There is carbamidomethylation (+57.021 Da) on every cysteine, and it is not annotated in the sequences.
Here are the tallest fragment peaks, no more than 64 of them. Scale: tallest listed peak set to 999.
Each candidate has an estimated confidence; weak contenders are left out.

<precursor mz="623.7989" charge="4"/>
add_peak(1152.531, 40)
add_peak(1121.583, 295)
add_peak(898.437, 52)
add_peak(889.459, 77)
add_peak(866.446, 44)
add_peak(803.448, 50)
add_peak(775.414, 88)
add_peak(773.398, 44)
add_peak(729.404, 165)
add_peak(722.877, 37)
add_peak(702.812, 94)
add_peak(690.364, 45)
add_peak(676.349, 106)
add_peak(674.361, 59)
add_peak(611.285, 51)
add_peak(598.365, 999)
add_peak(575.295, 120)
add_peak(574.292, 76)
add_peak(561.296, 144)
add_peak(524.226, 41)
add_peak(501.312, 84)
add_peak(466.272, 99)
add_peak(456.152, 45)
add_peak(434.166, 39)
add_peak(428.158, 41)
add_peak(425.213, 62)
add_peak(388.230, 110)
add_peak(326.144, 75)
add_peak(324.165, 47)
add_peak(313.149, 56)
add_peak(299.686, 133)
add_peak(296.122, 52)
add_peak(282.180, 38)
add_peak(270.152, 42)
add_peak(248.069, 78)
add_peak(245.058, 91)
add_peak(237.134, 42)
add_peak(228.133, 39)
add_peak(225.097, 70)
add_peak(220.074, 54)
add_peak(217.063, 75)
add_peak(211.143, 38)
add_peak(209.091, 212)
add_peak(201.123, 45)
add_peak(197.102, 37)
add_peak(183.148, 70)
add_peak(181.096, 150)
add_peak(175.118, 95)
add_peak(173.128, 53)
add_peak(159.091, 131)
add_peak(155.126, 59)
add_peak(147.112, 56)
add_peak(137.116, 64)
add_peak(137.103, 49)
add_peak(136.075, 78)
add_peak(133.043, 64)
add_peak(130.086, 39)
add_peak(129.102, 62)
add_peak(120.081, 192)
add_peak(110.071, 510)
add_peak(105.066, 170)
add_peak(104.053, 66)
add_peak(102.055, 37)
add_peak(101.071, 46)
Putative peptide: EPSCSSLWTSHVPASHMPLAAAR, probability 0.90
Modified residues: only the fixed ones
Error: -2.9 ppm
Explained intensity: 63%
Species: Homo sapiens
Precursor neutral mass: 2491.166 Da
Order not fixed by the main ion series: E1-W8, S10-V12, P13-H16
Peak annotations: 598.365 (y6+); 110.071 (H immonium); 1121.583 (y11+); 209.091 (b2-H2O+); 729.404 (y7+); 561.296 (y11++); 299.686 (y6++); 159.091 (W immonium); 388.230 (y4+); 175.118 (y1+); 501.312 (y5+); 248.069 (SC internal); 326.144 (TSH internal); 183.148 (PL-CO internal); 225.097 (SH internal); 104.053 (M immonium); 133.043 (C(cam) immonium); 425.213 (TSHV internal); 220.074 (SC-CO internal); 173.128 (SL-CO internal); 296.122 (b3-H2O+); 324.165 (SHV internal); 201.123 (SL internal); 456.152 (b4-H2O+); 773.398 (y15++); 237.134 (HV internal); 524.226 (PASHM internal); 211.143 (PL internal); 282.180 (PLA internal); 197.102 (SH-CO internal); 722.877 (y14++); 102.055 (a1+)

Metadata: The sample was sourced from Homo sapiens. Sample conditions: strain: HEK293; material: cells; extract: total proteome; method: SILAC labelling; fraction: 11. The digest was prepared with trypsin. Fragmentation was done with HCD.